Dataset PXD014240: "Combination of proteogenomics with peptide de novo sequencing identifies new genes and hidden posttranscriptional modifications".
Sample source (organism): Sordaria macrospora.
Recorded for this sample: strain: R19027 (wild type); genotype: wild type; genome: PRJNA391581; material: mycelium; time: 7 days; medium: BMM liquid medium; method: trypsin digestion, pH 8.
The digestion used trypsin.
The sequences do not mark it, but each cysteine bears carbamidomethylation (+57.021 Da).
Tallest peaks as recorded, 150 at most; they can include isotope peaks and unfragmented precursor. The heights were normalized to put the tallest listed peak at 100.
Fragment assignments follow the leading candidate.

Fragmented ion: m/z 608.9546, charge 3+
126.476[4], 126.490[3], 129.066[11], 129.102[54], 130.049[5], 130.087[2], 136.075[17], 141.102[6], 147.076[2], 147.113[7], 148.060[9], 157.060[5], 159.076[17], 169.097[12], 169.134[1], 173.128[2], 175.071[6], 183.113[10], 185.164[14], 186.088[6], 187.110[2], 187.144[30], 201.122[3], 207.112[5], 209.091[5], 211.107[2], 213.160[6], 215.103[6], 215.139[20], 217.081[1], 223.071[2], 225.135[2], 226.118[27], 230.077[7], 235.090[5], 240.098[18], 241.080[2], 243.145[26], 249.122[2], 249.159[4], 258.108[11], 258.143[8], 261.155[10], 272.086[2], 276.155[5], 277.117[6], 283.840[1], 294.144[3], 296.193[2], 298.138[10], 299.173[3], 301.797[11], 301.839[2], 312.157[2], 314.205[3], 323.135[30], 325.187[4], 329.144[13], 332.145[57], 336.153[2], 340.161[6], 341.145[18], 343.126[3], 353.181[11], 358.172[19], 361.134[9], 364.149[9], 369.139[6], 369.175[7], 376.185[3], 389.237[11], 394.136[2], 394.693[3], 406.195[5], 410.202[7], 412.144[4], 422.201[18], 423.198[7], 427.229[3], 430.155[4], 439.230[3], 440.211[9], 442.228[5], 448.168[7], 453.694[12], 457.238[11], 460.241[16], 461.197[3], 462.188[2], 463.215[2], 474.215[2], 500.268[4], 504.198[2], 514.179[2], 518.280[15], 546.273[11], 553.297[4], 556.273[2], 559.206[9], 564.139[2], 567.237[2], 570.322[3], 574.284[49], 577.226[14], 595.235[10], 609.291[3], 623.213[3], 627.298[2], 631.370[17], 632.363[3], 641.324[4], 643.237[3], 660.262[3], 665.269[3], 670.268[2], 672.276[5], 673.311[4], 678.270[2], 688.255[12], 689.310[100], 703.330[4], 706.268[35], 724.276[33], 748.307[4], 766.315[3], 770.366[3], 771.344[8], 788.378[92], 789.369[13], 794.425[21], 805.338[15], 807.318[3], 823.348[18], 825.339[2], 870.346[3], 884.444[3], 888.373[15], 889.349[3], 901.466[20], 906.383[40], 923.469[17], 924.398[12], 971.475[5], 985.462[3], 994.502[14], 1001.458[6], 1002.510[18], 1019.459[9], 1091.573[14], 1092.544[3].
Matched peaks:
y(1)-18: 130.049
int(SS-28): 147.076
y(1): 148.060
int(SS-18): 157.060
b(2): 159.076
int(VT-28): 173.128
int(SS): 175.071
int(VT-18): 183.113
int(LV-28): 185.164
int(TL-28): 187.144
int(VT): 201.122
int(LV): 213.160
int(VD): 215.103
int(TL): 215.139
y(2)-18: 217.081
int(DN): 230.077
y(2): 235.090
int(NK): 243.145
int(FE-28): 249.122
int(FE): 277.117
int(VTL): 314.205
int(VDN): 329.144
y(3): 332.145
y(6)-18^2: 336.153
b(4)-18: 343.126
int(DNK): 358.172
b(4): 361.134
int(SFE): 364.149
int(FEV): 376.185
y(7)^2: 394.693
int(NKPS): 427.229
b(5)-18: 430.155
y(4)-18: 442.228
b(5): 448.168
int(VDNK): 457.238
y(4): 460.241
int(SFEV): 463.215
y(5)-18: 556.273
a(6): 567.237
y(5): 574.284
b(6)-18: 577.226
b(6): 595.235
y(6)-17: 672.276
y(6): 689.310
b(7)-18: 706.268
b(7): 724.276
y(7)-18: 770.366
y(7)-17: 771.344
y(7): 788.378
b(8)-18: 805.338
b(8): 823.348
y(8)-17: 884.444
y(8): 901.466
b(9)-18: 906.383
b(9): 924.398
y(9): 1002.510
b(10)-18: 1019.459
Possible sequences:
* TGN[+0.9840]SSFEVTLVDNKPSE, 95%
Modifications: deamidation on N3; Elemental formula: C77H121N19O32; Matched intensity: 55%; Protein match: APP protein (app, Q50JB7); Protein positions: 192-208; Taxon: Sordaria macrospora; Neutral mass: 1823.842 Da; Residues the ladder does not order: T1-G2, N3-S4